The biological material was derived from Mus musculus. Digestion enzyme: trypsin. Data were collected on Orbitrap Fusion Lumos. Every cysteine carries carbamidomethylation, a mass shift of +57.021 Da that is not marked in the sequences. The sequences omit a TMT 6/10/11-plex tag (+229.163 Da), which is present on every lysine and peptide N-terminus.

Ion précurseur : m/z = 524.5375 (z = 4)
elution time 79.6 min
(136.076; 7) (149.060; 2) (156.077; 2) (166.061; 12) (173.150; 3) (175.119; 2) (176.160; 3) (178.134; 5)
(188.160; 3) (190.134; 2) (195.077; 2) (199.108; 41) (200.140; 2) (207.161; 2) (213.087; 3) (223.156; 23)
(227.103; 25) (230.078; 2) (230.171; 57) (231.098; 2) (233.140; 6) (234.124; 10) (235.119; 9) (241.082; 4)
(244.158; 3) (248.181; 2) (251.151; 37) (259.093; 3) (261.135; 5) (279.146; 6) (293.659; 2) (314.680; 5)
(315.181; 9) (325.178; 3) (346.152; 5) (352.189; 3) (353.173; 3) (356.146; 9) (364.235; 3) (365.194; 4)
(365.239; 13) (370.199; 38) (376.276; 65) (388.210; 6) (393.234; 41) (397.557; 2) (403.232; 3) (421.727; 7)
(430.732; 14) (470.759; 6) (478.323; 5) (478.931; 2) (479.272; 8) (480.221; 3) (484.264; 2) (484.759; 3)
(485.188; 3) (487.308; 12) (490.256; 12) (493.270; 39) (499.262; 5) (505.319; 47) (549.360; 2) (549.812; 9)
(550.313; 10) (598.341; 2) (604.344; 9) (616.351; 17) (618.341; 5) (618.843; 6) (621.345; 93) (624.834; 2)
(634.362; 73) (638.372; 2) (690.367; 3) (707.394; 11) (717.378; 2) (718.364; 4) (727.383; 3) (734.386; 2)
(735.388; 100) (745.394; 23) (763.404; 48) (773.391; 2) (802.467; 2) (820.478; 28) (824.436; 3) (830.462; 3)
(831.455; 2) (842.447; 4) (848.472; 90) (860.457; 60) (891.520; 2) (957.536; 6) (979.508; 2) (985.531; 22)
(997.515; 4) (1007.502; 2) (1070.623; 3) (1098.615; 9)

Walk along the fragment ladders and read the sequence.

Charge 4+ and m/z 524.5375 put the neutral mass of the precursor at 2094.121 Da.

The y ladder begins at 19.018 (water plus a proton) and is read from the C-terminus:
y1 376.276: +357.258 = K(+229.16)
y2 505.319: +129.043 = E
y3 634.362: +129.043 = E
y4 763.404: +129.042 = E
y5 860.457: +97.053 = P
y6 997.515: +137.058 = H
How far from the last y ion to MH+? 1097.61 = unidentified residues

b-ion series, N-terminus onward, starting at 1.007 (a proton):
b1 393.234: +392.227 = Y with the terminal +229.16
b3 621.345: +228.111 = possibly D + L/I, or E + V, or M + P
b4 735.388: +114.043 = N
b5 848.472: +113.084 = L/I
b6 985.531: +137.059 = H
b7 1098.615: +113.084 = L/I

These singly charged ions give only part of the sequence: Y<gap 228.111>NLHLHPEEEK. L is written for L/I.

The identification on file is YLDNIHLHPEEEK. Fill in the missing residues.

Gap 228.111 -> LD (228.111)
Its calculated mass is 2094.115 Da, and the precursor gives 2094.121.

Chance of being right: 99%
Marked peaks: 376.276 is y_1; 505.319 is y_2; 634.362 is y_3; 763.404 is y_4; 860.457 is y_5; 430.732 is y_5(2+); 997.515 is y_6; 499.262 is y_6(2+); 393.234 is b_1; 621.345 is b_3; 735.388 is b_4; 848.472 is b_5; 985.531 is b_6; 493.270 is b_6(2+); 1098.615 is b_7; 549.812 is b_7(2+); 618.341 is b_8(2+); 487.308 is y_2-H2O; 244.158 is y_2-H2O(2+); 616.351 is y_3-H2O; 745.394 is y_4-H2O; 842.447 is y_5-H2O; 421.727 is y_5-H2O(2+); 979.508 is y_6-H2O; 490.256 is y_6-H2O(2+); 717.378 is b_4-H2O; 718.364 is b_4-NH3; 830.462 is b_5-H2O; 484.264 is b_6-H2O(2+); 484.759 is b_6-NH3(2+); 365.239 is a_1; 478.323 is a_2; 707.394 is a_4; 820.478 is a_5; 957.536 is a_6; 1070.623 is a_7; 199.108 is int(PE-CO); 223.156 is int(IH-CO); 227.103 is int(PE); 230.078 is int(DN); 231.098 is int(EE-CO); 235.119 is int(HP); 241.082 is int(EE-H2O); 251.151 is int(IH); 259.093 is int(EE); 356.146 is int(PEE); 364.235 is int(IHL); 365.194 is int(NIH); 388.210 is int(HLH); 480.221 is int(DNIH); 485.188 is int(PEEE); 136.076 is imm(Y); 230.171 is whole tag; 550.313 is b_7(2+) 13C; 618.843 is b_8(2+) 13C